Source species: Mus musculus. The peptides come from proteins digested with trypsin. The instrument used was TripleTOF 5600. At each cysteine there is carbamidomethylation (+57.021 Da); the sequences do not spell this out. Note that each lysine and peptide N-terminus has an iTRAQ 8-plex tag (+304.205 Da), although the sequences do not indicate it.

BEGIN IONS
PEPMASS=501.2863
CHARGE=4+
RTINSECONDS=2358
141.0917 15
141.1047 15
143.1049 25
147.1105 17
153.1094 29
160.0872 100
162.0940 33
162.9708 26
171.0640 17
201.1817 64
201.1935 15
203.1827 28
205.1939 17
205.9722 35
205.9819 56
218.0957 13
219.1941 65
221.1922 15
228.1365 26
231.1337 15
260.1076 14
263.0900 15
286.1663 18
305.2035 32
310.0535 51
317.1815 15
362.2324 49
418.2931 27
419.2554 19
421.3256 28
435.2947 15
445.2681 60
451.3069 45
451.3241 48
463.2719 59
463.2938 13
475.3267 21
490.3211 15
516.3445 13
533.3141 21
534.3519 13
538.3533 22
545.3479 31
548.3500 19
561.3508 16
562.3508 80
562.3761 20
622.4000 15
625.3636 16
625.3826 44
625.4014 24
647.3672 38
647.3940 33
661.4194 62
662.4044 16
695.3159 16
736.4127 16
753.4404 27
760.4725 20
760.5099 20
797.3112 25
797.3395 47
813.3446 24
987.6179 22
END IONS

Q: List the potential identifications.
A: GTVVVLNMMQSSK
How sure: 0.99

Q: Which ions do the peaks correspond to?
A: 451.3241 y1; 538.3533 y2; 625.3826 y3; 753.4404 y4; 362.2324 b1; 562.3508 b3; 661.4194 b4; 987.6179 b7; 736.4127 y4-NH3; 445.2681 b2-H2O; 435.2947 a2; 534.3519 a3